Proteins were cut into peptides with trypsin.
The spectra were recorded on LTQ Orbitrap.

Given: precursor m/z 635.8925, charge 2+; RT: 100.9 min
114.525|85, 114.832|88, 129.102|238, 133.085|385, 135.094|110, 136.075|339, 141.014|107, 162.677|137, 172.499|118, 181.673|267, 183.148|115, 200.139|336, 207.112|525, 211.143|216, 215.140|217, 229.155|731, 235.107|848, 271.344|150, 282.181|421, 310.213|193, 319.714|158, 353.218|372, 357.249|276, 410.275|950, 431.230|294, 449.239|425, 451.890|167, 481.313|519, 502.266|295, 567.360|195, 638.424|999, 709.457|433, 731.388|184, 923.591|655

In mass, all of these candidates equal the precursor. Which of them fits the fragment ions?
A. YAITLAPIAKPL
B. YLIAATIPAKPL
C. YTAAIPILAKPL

A; YAITLAPIAKPL.

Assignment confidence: very high
Fragment assignments:
- 229.16: y2 +PL
- 357.25: y3 +K
- 638.42: y6 +PIA
- 319.71: y6++
- 709.46: y7 +A
- 923.59: y9 +TL
- 235.11: b2 +YA
- 449.24: b4 +IT
- 211.14: y2-H2O
- 410.28: y4-H2O
- 431.23: b4-H2O
- 207.11: a2
- 200.14: int. AK
- 215.14: int. IT
- 282.18: int. LAP
- 353.22: int. APIA
- 136.08: Y immonium